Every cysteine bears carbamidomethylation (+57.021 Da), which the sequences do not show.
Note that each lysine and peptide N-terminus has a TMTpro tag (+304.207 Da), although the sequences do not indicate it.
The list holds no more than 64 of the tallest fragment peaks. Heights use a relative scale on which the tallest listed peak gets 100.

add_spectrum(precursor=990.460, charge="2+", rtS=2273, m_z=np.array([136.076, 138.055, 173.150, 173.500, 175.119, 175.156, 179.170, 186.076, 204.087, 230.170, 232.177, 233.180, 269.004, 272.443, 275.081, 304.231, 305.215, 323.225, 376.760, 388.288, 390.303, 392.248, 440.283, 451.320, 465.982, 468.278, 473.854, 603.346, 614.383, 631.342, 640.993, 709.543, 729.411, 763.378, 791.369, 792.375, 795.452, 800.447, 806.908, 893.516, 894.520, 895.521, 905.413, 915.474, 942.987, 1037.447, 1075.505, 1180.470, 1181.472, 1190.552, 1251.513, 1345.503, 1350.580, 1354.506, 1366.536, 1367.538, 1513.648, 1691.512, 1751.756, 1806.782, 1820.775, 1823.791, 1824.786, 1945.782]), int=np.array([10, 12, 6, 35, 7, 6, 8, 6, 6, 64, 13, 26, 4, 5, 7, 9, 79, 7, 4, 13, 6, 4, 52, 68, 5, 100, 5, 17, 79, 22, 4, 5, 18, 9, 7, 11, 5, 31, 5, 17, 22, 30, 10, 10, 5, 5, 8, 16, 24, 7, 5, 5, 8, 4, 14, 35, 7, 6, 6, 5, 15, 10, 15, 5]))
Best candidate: YYCNCDADYK
Assignment confidence: 99%
Close rivals: none found
PTMs: only the fixed ones
Formula: C74[13C]14H128N16[15N]4O27S2
Calculated monoisotopic mass: 1978.9050 Da
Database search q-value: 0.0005
Organism: Rattus norvegicus
Measured neutral mass: 1978.905 Da
Order taken from the database: none
Matched peaks: {"b1": 468.278, "y2": 614.383, "intact tag": 305.215, "y1": 451.320, "a1": 440.283, "y4": 800.447, "b2": 631.342, "y3": 729.411, "a2": 603.346, "b6": 1180.470, "b8": 1366.536, "y5": 915.474, "immonium Y": 136.076, "b4": 905.413, "a3": 763.378, "y6": 1075.505, "internal CN": 275.081, "b3": 791.369, "b7": 1251.513}

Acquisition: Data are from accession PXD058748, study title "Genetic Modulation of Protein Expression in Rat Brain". In terms of species, the sample is from Rattus norvegicus. Sample details: material: whole brain. Protein cleavage by trypsin. MS2 spectra: HCD, acquired on Orbitrap Fusion.